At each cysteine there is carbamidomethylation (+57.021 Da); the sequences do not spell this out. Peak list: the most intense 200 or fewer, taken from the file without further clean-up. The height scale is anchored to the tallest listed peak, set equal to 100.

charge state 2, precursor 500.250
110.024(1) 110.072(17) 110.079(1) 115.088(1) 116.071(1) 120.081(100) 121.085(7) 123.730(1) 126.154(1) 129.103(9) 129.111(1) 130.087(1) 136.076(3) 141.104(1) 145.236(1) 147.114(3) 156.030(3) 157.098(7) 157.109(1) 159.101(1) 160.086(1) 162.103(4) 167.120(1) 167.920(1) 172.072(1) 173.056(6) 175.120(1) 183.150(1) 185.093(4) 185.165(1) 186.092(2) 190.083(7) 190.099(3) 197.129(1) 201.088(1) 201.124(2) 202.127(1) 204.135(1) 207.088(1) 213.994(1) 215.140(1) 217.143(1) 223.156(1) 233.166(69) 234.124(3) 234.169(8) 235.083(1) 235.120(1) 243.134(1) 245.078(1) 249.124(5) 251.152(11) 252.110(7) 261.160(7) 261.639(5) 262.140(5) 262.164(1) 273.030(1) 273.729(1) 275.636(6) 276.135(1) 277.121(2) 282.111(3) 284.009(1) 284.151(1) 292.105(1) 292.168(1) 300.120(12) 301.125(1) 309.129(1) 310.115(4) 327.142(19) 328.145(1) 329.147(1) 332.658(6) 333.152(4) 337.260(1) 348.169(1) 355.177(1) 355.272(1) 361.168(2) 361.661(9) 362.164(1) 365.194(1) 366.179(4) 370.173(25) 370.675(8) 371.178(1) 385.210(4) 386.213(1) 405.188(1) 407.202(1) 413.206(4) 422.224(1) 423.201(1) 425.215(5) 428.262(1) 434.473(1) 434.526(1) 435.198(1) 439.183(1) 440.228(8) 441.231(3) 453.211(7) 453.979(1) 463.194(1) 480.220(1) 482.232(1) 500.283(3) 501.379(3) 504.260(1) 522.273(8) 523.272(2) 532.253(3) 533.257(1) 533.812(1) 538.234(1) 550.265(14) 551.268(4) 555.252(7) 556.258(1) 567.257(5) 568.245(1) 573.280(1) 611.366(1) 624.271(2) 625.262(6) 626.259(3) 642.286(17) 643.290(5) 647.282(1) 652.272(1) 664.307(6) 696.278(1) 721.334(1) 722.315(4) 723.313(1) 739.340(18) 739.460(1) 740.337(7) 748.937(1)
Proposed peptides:
- FLPSDLHNG, almost certain, 99%
Mods: none
Elemental formula: C45H66N12O14
Monoisotopic mass: 998.4821 Da
Backbone bonds with an ion: 6 of 8
Order taken from the database: F1-L2, N8-G9
Marked peaks: 110.072 (immonium H), 120.081 (immonium F), 121.085 (immonium F+i), 157.098 (internal PS-CO), 172.072 (y2-H2O), 173.056 (y2-NH3), 185.093 (internal PS), 190.083 (y2), 223.156 (internal LH-CO), 233.166 (a2), 234.169 (a2+i), 251.152 (internal LH), 252.110 (internal HN), 261.160 (b2), 262.164 (b2+i), 282.111 (internal PSD-H2O), 300.120 (internal PSD), 301.125 (internal PSD+i), 309.129 (y3-H2O), 310.115 (y3-NH3), 327.142 (y3), 328.145 (y3+i), 361.168 (y7-H2O^2), 361.661 (y7-NH3^2), 362.164 (y7-NH3^2+i), 365.194 (internal LHN), 366.179 (internal DLH), 370.173 (y7^2), 370.675 (y7^2+i), 371.178 (y7^2+2i), 413.206 (internal LPSD), 423.201 (y4-NH3), 440.228 (y4), 441.231 (y4+i), 453.211 (internal SDLH), 480.220 (internal DLHN), 550.265 (internal PSDLH), 551.268 (internal PSDLH+i), 555.252 (y5), 556.258 (y5+i), 624.271 (y6-H2O), 625.262 (y6-NH3), 642.286 (y6), 643.290 (y6+i), 664.307 (internal PSDLHN), 721.334 (y7-H2O), 722.315 (y7-NH3), 723.313 (y7-NH3+i), 739.340 (y7), 740.337 (y7+i)

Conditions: organism=Homo sapiens. Peptides were fragmented with HCD.